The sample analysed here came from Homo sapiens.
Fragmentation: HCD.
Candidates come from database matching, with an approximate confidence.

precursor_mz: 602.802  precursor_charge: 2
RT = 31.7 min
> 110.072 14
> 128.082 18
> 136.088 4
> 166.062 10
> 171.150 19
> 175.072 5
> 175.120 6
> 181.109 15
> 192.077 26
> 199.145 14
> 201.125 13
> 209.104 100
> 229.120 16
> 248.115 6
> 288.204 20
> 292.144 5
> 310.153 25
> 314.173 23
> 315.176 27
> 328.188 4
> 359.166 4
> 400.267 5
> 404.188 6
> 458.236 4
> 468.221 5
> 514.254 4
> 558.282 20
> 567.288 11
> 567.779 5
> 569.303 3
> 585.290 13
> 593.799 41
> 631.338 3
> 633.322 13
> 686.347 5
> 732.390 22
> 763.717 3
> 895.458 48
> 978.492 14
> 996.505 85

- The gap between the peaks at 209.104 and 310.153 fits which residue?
  gap=101.049; residue=threonine (T); residue mass=101.048

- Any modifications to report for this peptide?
  No, none.

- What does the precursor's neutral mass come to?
  Neutral mass: 1203.589 Da; formula: (m/z − 1.00728) × 2.

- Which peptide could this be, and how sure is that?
  AHTYVSEELR
ID confidence: almost certain
Could also be: none close

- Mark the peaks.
  110.072 is H immonium | 175.120 is y(1) | 181.109 is a(2) | 209.104 is b(2) | 288.204 is y(2) | 292.144 is b(3)-H2O | 310.153 is b(3) | 558.282 is y(9)-H2O^2 | 567.288 is y(9)^2 | 593.799 is prec-H2O^2 | 633.322 is y(5) | 732.390 is y(6) | 895.458 is y(7) | 978.492 is y(8)-H2O | 996.505 is y(8)

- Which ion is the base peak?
  Assignment for m/z 209.104: b(2), i.e. the first 2 residues (AH), charge 1+.

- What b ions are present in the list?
  b2 and b3.

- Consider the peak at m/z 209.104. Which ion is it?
  The ion observed at m/z 209.104 is b(2). It represents the first 2 residues (AH), charge 1+.

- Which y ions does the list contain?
  y1, y2, y5, y6, y7, y8 and y9.